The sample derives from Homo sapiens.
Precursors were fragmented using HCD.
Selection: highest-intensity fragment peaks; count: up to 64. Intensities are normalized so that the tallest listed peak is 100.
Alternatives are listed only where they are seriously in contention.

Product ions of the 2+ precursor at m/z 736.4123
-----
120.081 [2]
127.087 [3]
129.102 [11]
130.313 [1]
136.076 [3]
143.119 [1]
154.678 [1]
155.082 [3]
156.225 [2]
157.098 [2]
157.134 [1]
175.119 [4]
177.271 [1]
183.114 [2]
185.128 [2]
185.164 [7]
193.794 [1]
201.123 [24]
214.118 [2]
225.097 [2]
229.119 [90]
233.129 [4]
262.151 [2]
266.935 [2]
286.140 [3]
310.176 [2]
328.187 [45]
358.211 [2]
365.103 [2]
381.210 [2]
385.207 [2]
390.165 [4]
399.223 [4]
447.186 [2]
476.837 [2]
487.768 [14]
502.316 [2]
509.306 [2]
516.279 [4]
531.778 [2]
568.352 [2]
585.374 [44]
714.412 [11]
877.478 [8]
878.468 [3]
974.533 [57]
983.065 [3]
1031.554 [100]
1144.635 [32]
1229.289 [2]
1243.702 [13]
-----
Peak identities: 175.119 y1 +R, 262.151 y2 +S, 585.374 y5 +PLL, 714.412 y6 +E, 877.478 y7 +Y, 974.533 y8 +P, 487.768 y8 2+, 1031.554 y9 +G, 516.279 y9 2+, 1144.635 y10 +L, 1243.702 y11 +V, 229.119 b2 +VE, 328.187 b3 +V, 358.211 y3-NH3, 310.176 b3-H2O, 201.123 a2, 127.087 int(GP-CO), 155.082 int(GP), 390.165 int(PYE), 399.223 int(EVLG), 447.186 int(GPYE), 136.076 immonium Y
Call: VEVLGPYEPLLSR
Chance of being right: 99%
Modifications: none
Formula: C68H110N16O20
Theoretical neutral mass: 1470.8082 Da
Error: +1.2 ppm
Share of listed intensity explained: 87%
Bonds covered: 9 of 12
Source protein: Reticulophagy regulator 3 (RETREG3, Q86VR2)
Observed mass: 1470.810 Da
Order taken from the database: V1-E2, P9-L11